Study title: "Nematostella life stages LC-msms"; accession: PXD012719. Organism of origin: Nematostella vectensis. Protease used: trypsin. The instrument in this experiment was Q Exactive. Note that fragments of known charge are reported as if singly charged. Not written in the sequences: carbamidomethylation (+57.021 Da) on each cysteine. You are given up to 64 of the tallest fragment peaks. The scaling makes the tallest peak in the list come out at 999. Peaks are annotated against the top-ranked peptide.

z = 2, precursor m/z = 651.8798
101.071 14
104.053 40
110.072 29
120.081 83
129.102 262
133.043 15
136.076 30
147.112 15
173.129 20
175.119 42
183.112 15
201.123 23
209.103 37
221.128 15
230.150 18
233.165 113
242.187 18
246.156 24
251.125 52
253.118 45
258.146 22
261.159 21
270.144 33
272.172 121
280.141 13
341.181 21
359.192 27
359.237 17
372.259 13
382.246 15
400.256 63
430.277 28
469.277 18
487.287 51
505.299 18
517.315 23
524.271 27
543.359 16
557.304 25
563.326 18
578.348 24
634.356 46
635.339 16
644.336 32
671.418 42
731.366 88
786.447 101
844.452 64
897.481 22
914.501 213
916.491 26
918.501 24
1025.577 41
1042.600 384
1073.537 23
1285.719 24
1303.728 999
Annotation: imm(Q) (101.071), imm(F) (120.081), y1 (175.119), a2 (233.165), y2 (246.156), b2 (261.159), y3 (359.237), y4 (430.277), b4 (517.315), y5 (543.359), y10++ (578.348), y6 (671.418), y7 (786.447), y8-NH3 (897.481), y8 (914.501), y9-NH3 (1025.577), y9 (1042.600)
Leading candidate: FIKQDQIAIAR [99%]
Modified residues: none; Molecular formula: C59H99N17O16; Share of listed intensity explained: 33%; Backbone bonds with an ion: 10 of 10; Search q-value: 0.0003; Residues whose order the peaks leave open: none